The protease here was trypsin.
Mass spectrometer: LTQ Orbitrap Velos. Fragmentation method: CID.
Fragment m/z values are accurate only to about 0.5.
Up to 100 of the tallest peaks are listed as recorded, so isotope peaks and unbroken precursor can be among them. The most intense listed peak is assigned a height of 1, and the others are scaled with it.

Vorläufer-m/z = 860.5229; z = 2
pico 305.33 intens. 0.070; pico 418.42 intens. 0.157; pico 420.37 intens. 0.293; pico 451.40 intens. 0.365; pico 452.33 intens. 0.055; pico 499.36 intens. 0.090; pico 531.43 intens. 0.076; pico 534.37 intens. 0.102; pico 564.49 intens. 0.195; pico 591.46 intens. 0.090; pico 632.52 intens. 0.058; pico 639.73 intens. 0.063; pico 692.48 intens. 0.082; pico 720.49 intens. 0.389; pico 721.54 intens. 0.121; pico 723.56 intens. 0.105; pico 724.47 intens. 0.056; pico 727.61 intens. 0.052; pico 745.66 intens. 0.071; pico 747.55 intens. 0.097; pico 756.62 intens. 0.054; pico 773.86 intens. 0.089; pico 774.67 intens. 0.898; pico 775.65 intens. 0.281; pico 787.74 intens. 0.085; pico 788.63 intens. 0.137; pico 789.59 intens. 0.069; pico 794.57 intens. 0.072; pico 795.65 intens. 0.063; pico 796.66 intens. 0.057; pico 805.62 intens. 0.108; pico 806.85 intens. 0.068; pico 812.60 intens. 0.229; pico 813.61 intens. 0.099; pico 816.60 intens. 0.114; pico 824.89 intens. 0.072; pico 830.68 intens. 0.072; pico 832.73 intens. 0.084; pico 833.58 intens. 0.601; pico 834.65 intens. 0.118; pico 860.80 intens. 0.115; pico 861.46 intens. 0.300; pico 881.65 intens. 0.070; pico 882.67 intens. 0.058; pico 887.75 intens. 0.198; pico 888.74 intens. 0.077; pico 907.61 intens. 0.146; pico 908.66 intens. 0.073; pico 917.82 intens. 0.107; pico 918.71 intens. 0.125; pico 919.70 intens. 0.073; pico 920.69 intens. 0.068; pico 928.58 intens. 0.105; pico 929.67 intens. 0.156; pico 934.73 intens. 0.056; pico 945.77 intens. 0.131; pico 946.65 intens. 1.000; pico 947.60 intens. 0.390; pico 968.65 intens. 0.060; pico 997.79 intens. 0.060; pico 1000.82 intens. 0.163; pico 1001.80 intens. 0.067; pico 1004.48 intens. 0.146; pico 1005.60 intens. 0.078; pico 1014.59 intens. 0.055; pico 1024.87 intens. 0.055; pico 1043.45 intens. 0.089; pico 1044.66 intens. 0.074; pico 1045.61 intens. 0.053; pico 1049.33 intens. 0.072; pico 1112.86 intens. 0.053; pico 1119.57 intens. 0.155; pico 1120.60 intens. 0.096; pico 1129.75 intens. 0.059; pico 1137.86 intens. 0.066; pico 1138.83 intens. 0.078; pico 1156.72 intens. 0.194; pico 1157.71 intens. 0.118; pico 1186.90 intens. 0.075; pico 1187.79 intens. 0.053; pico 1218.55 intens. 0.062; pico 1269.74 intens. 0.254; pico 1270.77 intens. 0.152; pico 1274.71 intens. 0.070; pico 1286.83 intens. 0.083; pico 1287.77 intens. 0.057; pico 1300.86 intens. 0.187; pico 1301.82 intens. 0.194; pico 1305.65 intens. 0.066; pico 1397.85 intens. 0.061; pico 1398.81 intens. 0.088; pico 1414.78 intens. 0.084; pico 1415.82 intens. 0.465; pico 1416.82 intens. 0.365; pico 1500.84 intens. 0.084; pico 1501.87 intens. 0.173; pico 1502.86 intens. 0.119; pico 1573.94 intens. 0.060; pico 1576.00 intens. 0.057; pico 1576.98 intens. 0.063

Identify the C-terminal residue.
K, lysine.

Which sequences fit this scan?
(itraq8)-DNGELLPILK(itraq8)
Confidence in the match: 0.99
Close rivals: none found

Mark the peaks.
- b1, 420.37
- y1, 451.40
- y1 13C, 452.33
- b2, 534.37
- y2, 564.49
- b3, 591.46
- a4, 692.48
- b4, 720.49
- b4 13C, 721.54
- y4-18, 756.62
- y4, 774.67
- y4 13C, 775.65
- b5-17, 816.60
- b5, 833.58
- b5 13C, 834.65
- y5, 887.75
- y5 13C, 888.74
- b6-18, 928.58
- b6-17, 929.67
- b6, 946.65
- b6 13C, 947.60
- y6, 1000.82
- y6 13C, 1001.80
- y7-17, 1112.86
- b8-18, 1138.83
- b8, 1156.72
- b8 13C, 1157.71
- y8, 1186.90
- y8 13C, 1187.79
- b9, 1269.74
- b9 13C, 1270.77
- y9, 1300.86

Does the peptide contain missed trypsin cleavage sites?
It has none.

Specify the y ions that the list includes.
y1, y2, y4, y5, y6, y8 and y9.

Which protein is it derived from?
Glutaredoxin-3 (Glrx3, Q9JLZ1, Rattus norvegicus), residues 325 to 334.

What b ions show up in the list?
b1, b2, b3, b4, b5, b6, b8 and b9.